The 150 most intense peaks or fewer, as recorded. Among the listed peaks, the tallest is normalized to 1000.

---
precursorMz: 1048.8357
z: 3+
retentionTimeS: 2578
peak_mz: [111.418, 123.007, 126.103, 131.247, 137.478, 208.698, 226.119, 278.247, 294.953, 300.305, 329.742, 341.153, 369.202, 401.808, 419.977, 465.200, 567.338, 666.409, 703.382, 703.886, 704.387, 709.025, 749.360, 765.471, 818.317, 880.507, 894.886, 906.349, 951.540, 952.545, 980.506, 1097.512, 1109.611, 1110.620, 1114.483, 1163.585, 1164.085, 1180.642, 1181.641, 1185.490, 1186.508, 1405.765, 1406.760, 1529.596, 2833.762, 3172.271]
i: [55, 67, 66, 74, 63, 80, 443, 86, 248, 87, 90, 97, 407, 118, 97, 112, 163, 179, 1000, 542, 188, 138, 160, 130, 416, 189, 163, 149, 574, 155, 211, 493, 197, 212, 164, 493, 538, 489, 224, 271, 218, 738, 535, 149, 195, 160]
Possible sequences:
- [+42.0106]-PADSGWMPQAAPC[+57.0215]LSGAPQASAADVVVVHGR | highly likely
PTMs: acetylation on the N-terminus and carbamidomethylation on C13; Chemical formula: C135H210N40O43S2; Precursor error: -2.0 ppm; Intensity explained: 55%; Protein's organism: Homo sapiens; Observed mass: 3143.485 Da; Residues the ladder does not order: P1-A17, P18-Q19, S21-A22, H29-R31
Matched peaks: 703.38 = y14^2+, 1405.77 = y14, 951.54 = y9, 703.89 = y14^2+ iso1, 1406.76 = y14 iso1, 1180.64 = y12, 226.12 = internal PQ, 369.20 = y3, 1181.64 = y12 iso1, 1110.62 = y11 iso1, 1109.61 = y11, 880.51 = y8, 704.39 = y14^2+ iso2, 666.41 = y6, 567.34 = y5, 952.55 = y9 iso1, 765.47 = y7

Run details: The sample was taken from Homo sapiens. Fragmentation | HCD.